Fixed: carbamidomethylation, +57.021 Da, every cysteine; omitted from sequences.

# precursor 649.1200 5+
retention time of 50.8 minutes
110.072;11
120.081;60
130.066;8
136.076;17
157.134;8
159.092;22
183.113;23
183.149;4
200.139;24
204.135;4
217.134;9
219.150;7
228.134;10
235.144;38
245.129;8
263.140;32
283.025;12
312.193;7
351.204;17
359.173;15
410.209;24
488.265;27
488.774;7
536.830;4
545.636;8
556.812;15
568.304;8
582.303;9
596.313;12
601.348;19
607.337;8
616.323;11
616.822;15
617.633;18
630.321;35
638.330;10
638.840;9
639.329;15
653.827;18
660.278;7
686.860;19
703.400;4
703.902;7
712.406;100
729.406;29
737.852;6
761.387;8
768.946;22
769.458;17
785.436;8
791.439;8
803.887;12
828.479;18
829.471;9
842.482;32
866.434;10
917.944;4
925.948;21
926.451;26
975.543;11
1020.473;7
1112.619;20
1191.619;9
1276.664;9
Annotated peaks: 120.08 is immonium F, 630.32 is b11-H2O^2+, 729.41 is y6, 488.27 is y4, 926.45 is y15^2+ 13C, 200.14 is a2, 159.09 is immonium W, 925.95 is y15^2+, 601.35 is y5, 686.86 is b12-H2O^2+, 828.48 is y7, 617.63 is y15^3+, 653.83 is y11^2+, 351.20 is y3, 359.17 is internal-PFN, 639.33 is b11^2+, 596.31 is y10^2+, 803.89 is y13^2+, 110.07 is immonium H, 975.54 is y8, 866.43 is b15-NH3^2+, 228.13 is b2, 217.13 is internal-PF-CO, 1191.62 is y10, 245.13 is internal-PF, 660.28 is internal-PFNWD, 204.14 is y2
Potential peptides: {"QVFGQTTIHQHIPFNWDSEFVQLHFGK picked at isotope +1": "40%", "QVFGQ(deam)TTIHQHIPFNWDSEFVQLHFGK": "20%", "QVFGQTTIHQ(deam)HIPFNWDSEFVQLHFGK": "15%", "Q(deam)VFGQTTIHQHIPFNWDSEFVQLHFGK": "5%"}
Neutral mass: 3240.564 Da (M+1 peak)

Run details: Material from Homo sapiens was analysed. Proteolysis was carried out with trypsin. Acquired with HCD fragmentation.